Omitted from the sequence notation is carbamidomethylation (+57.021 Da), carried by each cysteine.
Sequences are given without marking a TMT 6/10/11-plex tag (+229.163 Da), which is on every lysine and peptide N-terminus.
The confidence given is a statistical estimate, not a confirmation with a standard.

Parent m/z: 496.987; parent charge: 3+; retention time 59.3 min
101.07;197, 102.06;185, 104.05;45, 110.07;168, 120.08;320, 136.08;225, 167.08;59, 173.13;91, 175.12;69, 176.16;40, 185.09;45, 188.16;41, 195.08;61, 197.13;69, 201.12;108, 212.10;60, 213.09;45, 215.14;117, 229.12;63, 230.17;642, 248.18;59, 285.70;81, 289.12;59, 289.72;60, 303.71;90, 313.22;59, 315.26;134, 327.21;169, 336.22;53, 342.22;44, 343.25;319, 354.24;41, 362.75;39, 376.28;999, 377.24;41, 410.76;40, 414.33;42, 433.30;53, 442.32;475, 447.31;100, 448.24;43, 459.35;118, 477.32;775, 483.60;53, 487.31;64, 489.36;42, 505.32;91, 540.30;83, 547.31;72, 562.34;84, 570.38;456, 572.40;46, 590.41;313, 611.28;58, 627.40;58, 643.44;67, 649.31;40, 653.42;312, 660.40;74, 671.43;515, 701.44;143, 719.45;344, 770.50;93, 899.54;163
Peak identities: y1 +K = 376.28 | y2 +T = 477.32 | y3 +L = 590.41 | y4 +E = 719.45 | b1 +L = 343.25 | b2 +V = 442.32 | b3 +Q = 570.38 | b4 +T = 671.43 | b5 +V = 770.50 | b6 +E = 899.54 | y3-H2O = 572.40 | y4-H2O = 701.44 | b4-H2O = 653.42 | a1 = 315.26 | a2 = 414.33 | a4 = 643.44 | int(TV-CO) = 173.13 | int(LT-H2O) = 197.13 | int(TV) = 201.12 | int(LT) = 215.14 | int(VE) = 229.12 | imm(Q) = 101.07 | imm(E) = 102.06 | cleaved tag = 230.17
Proposed peptides:
* LVQTVELTK (confident, 99%)
Elemental formula: C62[13C]8H123N13[15N]2O19
Explained intensity: 69%
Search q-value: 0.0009

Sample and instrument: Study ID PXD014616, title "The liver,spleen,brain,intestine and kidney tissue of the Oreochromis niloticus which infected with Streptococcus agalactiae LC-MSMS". Species sampled: Oreochromis niloticus niloticus. Recorded for this sample: fraction: 5. Digest: trypsin. Run on Q Exactive, fragmented with HCD.